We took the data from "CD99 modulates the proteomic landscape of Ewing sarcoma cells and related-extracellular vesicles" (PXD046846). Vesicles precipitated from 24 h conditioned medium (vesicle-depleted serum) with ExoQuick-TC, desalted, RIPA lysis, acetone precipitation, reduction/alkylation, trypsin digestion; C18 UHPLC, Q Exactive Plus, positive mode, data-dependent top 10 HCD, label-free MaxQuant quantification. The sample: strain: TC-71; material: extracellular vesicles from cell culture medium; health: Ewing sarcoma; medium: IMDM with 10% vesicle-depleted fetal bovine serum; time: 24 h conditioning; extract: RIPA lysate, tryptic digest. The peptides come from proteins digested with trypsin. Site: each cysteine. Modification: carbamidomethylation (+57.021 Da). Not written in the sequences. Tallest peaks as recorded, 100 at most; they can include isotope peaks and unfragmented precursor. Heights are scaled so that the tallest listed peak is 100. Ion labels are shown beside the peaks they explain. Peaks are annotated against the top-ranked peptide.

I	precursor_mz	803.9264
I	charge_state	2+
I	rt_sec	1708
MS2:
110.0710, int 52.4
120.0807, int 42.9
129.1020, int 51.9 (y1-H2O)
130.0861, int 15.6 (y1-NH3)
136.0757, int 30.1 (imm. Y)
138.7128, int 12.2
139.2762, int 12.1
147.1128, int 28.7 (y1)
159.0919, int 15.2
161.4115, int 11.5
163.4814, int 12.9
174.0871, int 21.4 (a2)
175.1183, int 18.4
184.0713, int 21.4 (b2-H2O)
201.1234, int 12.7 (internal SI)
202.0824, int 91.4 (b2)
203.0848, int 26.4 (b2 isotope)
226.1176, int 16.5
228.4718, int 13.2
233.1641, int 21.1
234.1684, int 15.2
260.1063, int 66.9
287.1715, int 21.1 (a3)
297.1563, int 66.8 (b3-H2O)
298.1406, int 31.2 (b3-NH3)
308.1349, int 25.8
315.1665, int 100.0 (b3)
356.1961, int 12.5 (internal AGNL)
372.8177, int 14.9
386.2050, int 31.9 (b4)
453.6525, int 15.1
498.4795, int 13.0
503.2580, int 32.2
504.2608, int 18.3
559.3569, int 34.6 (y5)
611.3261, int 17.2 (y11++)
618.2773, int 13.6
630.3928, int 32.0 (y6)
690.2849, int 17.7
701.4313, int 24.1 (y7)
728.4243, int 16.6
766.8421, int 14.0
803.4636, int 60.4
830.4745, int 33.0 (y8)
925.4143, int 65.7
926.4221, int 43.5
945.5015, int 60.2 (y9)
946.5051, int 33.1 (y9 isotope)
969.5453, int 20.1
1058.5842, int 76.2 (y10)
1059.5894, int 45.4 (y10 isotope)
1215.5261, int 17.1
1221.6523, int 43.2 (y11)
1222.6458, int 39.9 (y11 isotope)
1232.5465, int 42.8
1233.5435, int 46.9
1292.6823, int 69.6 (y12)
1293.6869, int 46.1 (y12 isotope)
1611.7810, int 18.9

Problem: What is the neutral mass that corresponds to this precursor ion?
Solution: 1605.838 Da [(m/z − 1.00728) × 2].

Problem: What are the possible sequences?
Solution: NSIAYLDEAAGNLKK (confidence 0.99)